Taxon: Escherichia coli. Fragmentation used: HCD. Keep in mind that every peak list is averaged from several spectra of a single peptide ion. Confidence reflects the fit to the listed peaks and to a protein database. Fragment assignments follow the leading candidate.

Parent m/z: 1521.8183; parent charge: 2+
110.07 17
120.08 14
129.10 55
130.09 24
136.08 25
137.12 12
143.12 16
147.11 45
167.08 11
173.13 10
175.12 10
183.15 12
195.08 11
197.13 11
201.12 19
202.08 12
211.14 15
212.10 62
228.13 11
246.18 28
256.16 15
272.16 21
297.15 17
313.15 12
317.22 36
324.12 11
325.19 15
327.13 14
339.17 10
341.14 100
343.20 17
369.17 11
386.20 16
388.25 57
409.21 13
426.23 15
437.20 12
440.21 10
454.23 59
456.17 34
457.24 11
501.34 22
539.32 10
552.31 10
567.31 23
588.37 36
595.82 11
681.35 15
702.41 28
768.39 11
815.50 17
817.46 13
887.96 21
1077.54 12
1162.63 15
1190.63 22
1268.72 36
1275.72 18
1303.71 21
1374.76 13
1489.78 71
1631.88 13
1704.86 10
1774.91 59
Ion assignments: 147.11 -> y1 +K, 246.18 -> y2 +V, 317.22 -> y3 +A, 388.25 -> y4 +A, 501.34 -> y5 +L, 588.37 -> y6 +S, 702.41 -> y7 +N, 815.50 -> y8 +L, 1268.72 -> y12, 817.46 -> b6, 1077.54 -> b8 +EM, 1190.63 -> b9 +L, 1303.71 -> b10 +I, 1374.76 -> b11 +A, 1489.78 -> b12 +D, 1774.91 -> b15 +GID, 887.96 -> b15 2+, 129.10 -> y1-H2O, 130.09 -> y1-NH3, 1162.63 -> a9, 1275.72 -> a10, 173.13 -> int SL-CO, 201.12 -> int SL, 202.08 -> int NS, 212.10 -> int PN, 228.13 -> int LN, 256.16 -> int LAA, 272.16 -> int SLA, 327.13 -> int DPN, 341.14 -> int PNE, 343.20 -> int SLAA, 386.20 -> int NSLA, 440.21 -> int IDPN, 454.23 -> int PNEL, 456.17 -> int DPNE, 567.31 -> int PNELL, 681.35 -> int PNELLN, 136.08 -> Imm-Y
ID: KLQQYREMLIADGIDPNELLNSLAAVK
Estimated confidence: very high, 99%
Not ruled out: none close
PTMs: none
Molecular formula: C134H224N36O42S
Monoisotopic mass: 3041.6220 Da
Matched intensity: 78%
Source protein: DNA-binding protein H-NS (hns, P0ACF8)
Position in protein: 57-83
Protein's organism: Escherichia coli
Order not fixed by the main ion series: K1-R6, E7-M8, G13-D15, P16-L19